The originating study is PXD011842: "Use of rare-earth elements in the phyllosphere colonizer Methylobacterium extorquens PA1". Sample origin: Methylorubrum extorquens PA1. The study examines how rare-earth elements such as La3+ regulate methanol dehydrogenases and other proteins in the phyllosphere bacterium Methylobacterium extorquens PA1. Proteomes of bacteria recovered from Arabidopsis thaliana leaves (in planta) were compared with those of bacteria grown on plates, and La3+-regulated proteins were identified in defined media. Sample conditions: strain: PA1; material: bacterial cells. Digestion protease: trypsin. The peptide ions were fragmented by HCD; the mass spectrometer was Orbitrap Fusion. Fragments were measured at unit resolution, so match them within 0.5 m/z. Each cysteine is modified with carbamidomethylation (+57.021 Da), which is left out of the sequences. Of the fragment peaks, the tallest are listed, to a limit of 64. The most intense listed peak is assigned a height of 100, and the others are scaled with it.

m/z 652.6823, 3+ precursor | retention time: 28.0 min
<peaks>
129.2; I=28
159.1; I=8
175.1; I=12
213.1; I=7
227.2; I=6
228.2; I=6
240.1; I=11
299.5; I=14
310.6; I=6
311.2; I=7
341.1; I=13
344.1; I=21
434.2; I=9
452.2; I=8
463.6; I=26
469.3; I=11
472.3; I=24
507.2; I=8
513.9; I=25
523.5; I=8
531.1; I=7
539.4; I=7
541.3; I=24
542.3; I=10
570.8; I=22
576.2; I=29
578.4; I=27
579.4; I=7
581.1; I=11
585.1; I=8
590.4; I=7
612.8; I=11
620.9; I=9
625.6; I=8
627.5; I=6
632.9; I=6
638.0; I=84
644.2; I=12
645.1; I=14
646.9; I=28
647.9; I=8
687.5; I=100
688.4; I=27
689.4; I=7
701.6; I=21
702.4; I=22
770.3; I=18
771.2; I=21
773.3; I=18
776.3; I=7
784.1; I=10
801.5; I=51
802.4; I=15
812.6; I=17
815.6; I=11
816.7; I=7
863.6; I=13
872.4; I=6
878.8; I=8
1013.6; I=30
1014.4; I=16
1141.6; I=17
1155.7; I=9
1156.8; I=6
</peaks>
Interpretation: RVPTSPYPDQKPGTSGLR
Assignment confidence: 0.99
Theoretical neutral mass: 1955.0225 Da; Mass error: +1.3 ppm; Bonds covered: 7 of 17; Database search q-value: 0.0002; Precursor neutral mass: 1955.025 Da
Peak assignments: y1 at 175.1; y6 at 590.4; y7 at 687.5; y8 at 815.6; y9^2 at 472.3; y11 at 1155.7; y11^2 at 578.4; b5 at 541.3; b7 at 801.5; b9 at 1013.6; b9^2 at 507.2; b10 at 1141.6; a1 at 129.2; parent-H2O^3 at 646.9; b5 iso1 at 542.3; y7 iso1 at 688.4; b9 iso1 at 1014.4; y11 iso1 at 1156.8